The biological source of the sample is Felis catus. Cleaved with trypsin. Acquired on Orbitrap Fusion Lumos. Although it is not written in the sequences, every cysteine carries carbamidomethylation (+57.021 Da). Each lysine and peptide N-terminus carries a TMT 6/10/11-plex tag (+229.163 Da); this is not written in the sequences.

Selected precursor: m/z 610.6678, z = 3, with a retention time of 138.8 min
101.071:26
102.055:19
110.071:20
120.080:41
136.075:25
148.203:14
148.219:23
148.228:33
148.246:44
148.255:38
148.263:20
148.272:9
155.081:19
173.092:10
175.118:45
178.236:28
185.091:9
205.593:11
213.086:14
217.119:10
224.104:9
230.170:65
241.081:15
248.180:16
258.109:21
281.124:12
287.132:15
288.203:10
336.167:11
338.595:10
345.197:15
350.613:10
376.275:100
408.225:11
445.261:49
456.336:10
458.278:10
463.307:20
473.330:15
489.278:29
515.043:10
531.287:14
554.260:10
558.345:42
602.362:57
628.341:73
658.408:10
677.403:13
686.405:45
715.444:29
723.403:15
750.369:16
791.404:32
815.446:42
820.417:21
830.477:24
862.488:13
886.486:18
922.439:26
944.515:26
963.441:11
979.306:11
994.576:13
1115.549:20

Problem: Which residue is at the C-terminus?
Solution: The residue is arginine (R).

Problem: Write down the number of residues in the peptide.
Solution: It has 14 residues.

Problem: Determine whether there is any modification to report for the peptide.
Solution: No reportable modification.

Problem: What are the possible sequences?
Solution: NTLQEANDILSNLR, probability 99%

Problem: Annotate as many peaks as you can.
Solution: 230.17 tag ion, 602.36 y5, 445.26 b2, 175.12 y1, 686.41 b4, 558.35 b3, 815.45 b5, 715.44 y6, 489.28 y4, 944.52 y8, 101.07 immonium Q, 830.48 y7, 1115.55 b8, 102.06 immonium E, 886.49 b6, 658.41 a4, 288.20 y2